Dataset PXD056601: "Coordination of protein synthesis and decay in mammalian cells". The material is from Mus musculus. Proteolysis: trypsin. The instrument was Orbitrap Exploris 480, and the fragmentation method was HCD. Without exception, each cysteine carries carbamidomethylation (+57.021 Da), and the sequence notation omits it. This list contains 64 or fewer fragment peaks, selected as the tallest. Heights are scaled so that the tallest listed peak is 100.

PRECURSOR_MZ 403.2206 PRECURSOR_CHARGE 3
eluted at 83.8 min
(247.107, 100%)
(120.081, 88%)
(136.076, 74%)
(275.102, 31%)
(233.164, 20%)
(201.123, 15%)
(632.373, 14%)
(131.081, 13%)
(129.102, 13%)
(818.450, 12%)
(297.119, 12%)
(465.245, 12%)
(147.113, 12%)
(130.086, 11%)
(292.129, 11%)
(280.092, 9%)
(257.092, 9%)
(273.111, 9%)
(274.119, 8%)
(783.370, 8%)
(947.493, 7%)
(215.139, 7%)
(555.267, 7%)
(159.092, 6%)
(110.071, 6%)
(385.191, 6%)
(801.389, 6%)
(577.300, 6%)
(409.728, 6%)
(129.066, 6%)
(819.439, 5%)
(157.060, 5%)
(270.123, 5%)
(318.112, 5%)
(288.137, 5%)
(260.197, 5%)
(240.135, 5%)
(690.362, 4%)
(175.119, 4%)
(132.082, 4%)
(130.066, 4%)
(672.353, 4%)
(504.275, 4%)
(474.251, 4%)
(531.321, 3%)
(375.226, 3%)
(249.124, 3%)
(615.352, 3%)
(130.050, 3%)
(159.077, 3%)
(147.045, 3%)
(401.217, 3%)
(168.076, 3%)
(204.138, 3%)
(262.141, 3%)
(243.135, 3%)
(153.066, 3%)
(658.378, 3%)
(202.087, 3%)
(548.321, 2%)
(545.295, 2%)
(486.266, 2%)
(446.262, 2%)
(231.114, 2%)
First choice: FIEWTRLDK
Reliability: secure, 99%
Molecular formula: C57H86N14O15
Precursor error: +0.2 ppm
Matched intensity: 34%
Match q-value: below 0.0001
Order not shown by the fragments: F1-I2
Annotated peaks:
(247.107, 100%) <?>
(120.081, 88%) <immonium F>
(136.076, 74%) <?>
(275.102, 31%) <?>
(233.164, 20%) <a2>
(201.123, 15%) <?>
(632.373, 14%) <y5>
(131.081, 13%) <?>
(129.102, 13%) <y1-H2O>
(818.450, 12%) <y6>
(297.119, 12%) <?>
(465.245, 12%) <b7-NH3^2>
(147.113, 12%) <y1>
(130.086, 11%) <y1-NH3>
(292.129, 11%) <?>
(280.092, 9%) <?>
(257.092, 9%) <?>
(273.111, 9%) <?>
(274.119, 8%) <?>
(783.370, 8%) <?>
(947.493, 7%) <y7>
(215.139, 7%) <?>
(555.267, 7%) <?>
(159.092, 6%) <immonium W>
(110.071, 6%) <?>
(385.191, 6%) <?>
(801.389, 6%) <?>
(577.300, 6%) <?>
(409.728, 6%) <y6^2>
(129.066, 6%) <?>
(819.439, 5%) <?>
(157.060, 5%) <?>
(270.123, 5%) <?>
(318.112, 5%) <?>
(288.137, 5%) <?>
(260.197, 5%) <?>
(240.135, 5%) <?>
(690.362, 4%) <?>
(175.119, 4%) <?>
(132.082, 4%) <?>
(130.066, 4%) <?>
(672.353, 4%) <?>
(504.275, 4%) <?>
(474.251, 4%) <y7^2>
(531.321, 3%) <y4>
(375.226, 3%) <y3>
(249.124, 3%) <?>
(615.352, 3%) <y5-NH3>
(130.050, 3%) <?>
(159.077, 3%) <?>
(147.045, 3%) <?>
(401.217, 3%) <y6-NH3^2>
(168.076, 3%) <?>
(204.138, 3%) <?>
(262.141, 3%) <y2>
(243.135, 3%) <?>
(153.066, 3%) <?>
(658.378, 3%) <?>
(202.087, 3%) <?>
(548.321, 2%) <?>
(545.295, 2%) <?>
(486.266, 2%) <int TRLD>
(446.262, 2%) <?>
(231.114, 2%) <?>